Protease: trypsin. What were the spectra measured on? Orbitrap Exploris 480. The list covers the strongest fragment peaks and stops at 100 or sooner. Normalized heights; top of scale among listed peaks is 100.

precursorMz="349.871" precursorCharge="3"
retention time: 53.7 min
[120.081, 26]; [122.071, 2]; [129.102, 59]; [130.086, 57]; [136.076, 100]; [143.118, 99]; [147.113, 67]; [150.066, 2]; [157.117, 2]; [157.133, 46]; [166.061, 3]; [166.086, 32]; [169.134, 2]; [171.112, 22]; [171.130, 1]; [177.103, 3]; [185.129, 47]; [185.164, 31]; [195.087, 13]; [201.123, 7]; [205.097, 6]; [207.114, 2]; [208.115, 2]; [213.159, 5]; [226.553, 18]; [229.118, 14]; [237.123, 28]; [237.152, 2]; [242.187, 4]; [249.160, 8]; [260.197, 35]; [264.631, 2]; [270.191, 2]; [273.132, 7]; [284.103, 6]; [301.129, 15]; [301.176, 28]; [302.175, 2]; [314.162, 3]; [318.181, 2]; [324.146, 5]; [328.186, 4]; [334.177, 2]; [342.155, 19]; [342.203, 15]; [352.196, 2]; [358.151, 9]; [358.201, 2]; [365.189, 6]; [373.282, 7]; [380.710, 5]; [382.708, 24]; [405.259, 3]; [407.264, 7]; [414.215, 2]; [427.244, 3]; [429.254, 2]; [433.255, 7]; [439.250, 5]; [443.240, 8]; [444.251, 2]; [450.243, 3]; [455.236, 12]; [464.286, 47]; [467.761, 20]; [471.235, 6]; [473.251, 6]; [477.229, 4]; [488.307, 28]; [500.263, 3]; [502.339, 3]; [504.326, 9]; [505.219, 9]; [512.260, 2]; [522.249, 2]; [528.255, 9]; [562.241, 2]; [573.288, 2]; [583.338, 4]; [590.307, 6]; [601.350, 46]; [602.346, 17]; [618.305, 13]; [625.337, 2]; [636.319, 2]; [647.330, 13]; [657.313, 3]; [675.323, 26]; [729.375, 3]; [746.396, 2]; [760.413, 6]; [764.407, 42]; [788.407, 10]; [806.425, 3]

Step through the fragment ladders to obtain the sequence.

Charge 3+ and m/z 349.871 put the neutral mass of the precursor at 1046.591 Da.

The y series goes from the C-terminus, and its starting value is water plus a proton (19.018):
y1 147.113: +128.095 = K
y2 260.197: +113.084 = L/I
y3 407.264: +147.067 = F
y4 464.286: +57.022 = G
y5 601.350: +137.064 = H
y6 764.407: +163.057 = Y
The whole peptide (MH+) lies 283.19 above the last y ion, matching a stretch that the mass alone does not identify

b ions in order from the N-terminus, measured from a proton (1.007):
b2 171.112: +170.105 = a gap that could be A + V, or G + L/I
b 788.407: +617.295 = a stretch that the mass alone does not identify
Delta mass, final b ion to full peptide (MH+ minus water): 241.18 = a gap that could be K + L/I

Between the cleavages of b 171.112 and y 764.407, by the precursor mass: 113.09 = L/I

Putting the steps together: {170.105}LYHGFLK. This is not a full sequence. Mass does not tell L from I, so L stands for either.

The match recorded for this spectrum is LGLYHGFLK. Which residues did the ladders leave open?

Gap 170.105 -> LG (170.106)
Whole peptide: calculated 1046.591 Da, measured 1046.591.

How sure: 99%
What each peak is: imm. F = 120.08, y1-H2O = 129.10, y1-NH3 = 130.09, imm. Y = 136.08, a2 = 143.12, y1 = 147.11, b2 = 171.11, internal-GF-CO = 177.10, internal-HG = 195.09, internal-GF = 205.10, y2-H2O = 242.19, y2 = 260.20, internal-YH-CO = 273.13, internal-YH = 301.13, y5 2+ = 301.18, internal-GFL = 318.18, internal-GLY = 334.18, internal-HGF = 342.16, internal-YHG = 358.15, y6 2+ = 382.71, y3 = 407.26, internal-LYH = 414.22, b4-H2O = 429.25, y7 2+ = 439.25, internal-HGFL = 455.24, y4 = 464.29, y8 2+ = 467.76, internal-GLYH = 471.24, internal-YHGF = 505.22, y5 = 601.35, a7 = 760.41, y6 = 764.41, b7 = 788.41